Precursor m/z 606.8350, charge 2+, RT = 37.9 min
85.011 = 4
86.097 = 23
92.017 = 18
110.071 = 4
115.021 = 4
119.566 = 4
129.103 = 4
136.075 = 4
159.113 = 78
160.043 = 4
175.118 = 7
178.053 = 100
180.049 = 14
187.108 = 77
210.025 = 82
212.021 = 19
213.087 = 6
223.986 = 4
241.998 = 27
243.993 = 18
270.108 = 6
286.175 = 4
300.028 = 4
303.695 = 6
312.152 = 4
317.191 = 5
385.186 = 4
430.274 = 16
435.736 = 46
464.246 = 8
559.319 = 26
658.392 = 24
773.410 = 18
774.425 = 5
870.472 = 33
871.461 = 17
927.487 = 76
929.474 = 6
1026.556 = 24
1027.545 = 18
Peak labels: y1 +R (175.118); y3 +AA (317.191); y4 +L (430.274); y5 +E (559.319); y6 +V (658.392); y7 +D (773.410); y8 +P (870.472); y8 2+ (435.736); y9 +G (927.487); y9 2+ (464.246); y10 +V (1026.556); b2 +SV (187.108); b3 +V (286.175); a2 (159.113); int PD (213.087); int GPD (270.108); int PDV (312.152); imm. L/I (86.097)
What it could be:
  SVVGPDVELAAR (confidence 0.99)
Mods: none
Precursor mass error: +3.7 ppm
Matched intensity: 56%
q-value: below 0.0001
Measured neutral mass: 1211.655 Da

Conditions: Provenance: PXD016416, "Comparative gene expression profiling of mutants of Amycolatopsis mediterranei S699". Species of origin: Amycolatopsis mediterranei S699. Recorded for this sample: material: cells. Proteolysis was carried out with trypsin. Analysis was carried out on Q Exactive.